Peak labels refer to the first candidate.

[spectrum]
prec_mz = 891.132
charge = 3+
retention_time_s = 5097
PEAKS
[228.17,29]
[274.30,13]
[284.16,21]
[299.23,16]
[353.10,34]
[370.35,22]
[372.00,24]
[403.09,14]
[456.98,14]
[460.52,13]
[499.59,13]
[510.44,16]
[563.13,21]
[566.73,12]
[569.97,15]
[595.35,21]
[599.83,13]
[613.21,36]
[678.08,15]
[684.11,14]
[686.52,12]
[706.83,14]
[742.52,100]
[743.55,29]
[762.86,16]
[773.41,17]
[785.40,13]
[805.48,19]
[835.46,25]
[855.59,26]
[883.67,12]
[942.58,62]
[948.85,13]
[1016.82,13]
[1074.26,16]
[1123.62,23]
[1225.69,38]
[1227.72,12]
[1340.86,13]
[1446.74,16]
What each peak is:
ion	m/z
y2 +VR	274.30
y6	742.52
y6++	372.00
y7 +L	855.59
y8 +S	942.58
y10 +PW	1225.69
y10++	613.21
y11 +D	1340.86
y12++ +A	706.83
b3 +ALN	299.23
b4 +A	370.35
b12++	566.73
b15 +QAD	1446.74
b6-NH3	595.35
b9-H2O	835.46
y6 M+1	743.55
Possible peptides:
1. ALNAEIVAAHAAQADPWSLPIEEVR, probability 99%
Elemental formula: C119H187N33O37 | Bond coverage: 10 of 24 | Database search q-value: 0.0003 | Precursor neutral mass: 2670.374 Da | Stretches of unproven order: A1-N3, E5-A12, P16-W17, P20-E23, V24-R25

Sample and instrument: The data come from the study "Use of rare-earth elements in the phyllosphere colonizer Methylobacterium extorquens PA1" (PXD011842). Sample source (organism): Methylorubrum extorquens PA1. Sample conditions: strain: PA1; material: bacterial cells. Cleavage enzyme: trypsin. Fragmentation was carried out by HCD, with Orbitrap Fusion as the instrument. The fragment scans are low resolution (about ±0.5 m/z).